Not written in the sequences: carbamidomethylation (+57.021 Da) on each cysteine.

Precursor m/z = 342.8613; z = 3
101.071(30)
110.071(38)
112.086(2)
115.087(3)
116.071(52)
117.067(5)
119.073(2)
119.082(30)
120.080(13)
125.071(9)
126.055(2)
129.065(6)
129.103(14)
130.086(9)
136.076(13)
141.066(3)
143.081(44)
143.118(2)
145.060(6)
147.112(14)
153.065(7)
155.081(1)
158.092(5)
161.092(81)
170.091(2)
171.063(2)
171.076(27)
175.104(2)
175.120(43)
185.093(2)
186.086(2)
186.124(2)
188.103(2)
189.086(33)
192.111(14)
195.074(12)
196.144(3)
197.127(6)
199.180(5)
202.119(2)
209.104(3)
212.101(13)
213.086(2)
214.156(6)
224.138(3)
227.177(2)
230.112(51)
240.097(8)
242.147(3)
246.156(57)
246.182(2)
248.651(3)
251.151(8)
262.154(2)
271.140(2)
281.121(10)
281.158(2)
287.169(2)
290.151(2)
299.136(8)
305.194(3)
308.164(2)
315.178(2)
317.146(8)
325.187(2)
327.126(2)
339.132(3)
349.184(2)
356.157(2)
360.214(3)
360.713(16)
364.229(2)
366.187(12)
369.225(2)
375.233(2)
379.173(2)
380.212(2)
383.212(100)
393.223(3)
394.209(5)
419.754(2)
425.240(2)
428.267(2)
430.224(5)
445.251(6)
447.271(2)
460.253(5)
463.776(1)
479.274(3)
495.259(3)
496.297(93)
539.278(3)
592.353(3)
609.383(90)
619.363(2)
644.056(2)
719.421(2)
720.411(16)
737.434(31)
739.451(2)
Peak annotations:
175.120: y1
246.156: y2
383.212: y3
192.111: y3++
496.297: y4
248.651: y4++
609.383: y5
305.194: y5++
737.434: y6
369.225: y6++
419.754: y7++
189.086: b2
158.092: y1-NH3
366.187: y3-NH3
479.274: y4-NH3
592.353: y5-NH3
720.411: y6-NH3
360.713: y6-NH3++
171.076: b2-H2O
161.092: a2
199.180: internal LL-CO
202.119: internal TQ-CO
209.104: internal HA
212.101: internal TQ-H2O
214.156: internal QL-CO
227.177: internal LL
230.112: internal TQ
242.147: internal QL
251.151: internal LH
299.136: internal STQ-H2O
317.146: internal STQ
101.071: imm. Q
110.071: imm. H
112.086: imm. R-NH3
First choice: TSTQLLHAR
Confidence: almost certain, 99%
Elemental formula: C43H75N15O14
Monoisotopic mass: 1025.5618 Da
Bonds covered: 7 of 8
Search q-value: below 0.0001
Species: Arabidopsis thaliana
Measured neutral mass: 1025.562 Da
Order not shown by the fragments: T1-S2

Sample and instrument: The biological source of the sample is Arabidopsis thaliana. Sample details: strain: Col-0; material: seedling nuclei; time: 15-day-old seedlings; medium: MS medium with 1% sucrose; extract: nuclear protein extract. The proteins underwent trypsin digestion. Which instrument? Q Exactive Plus.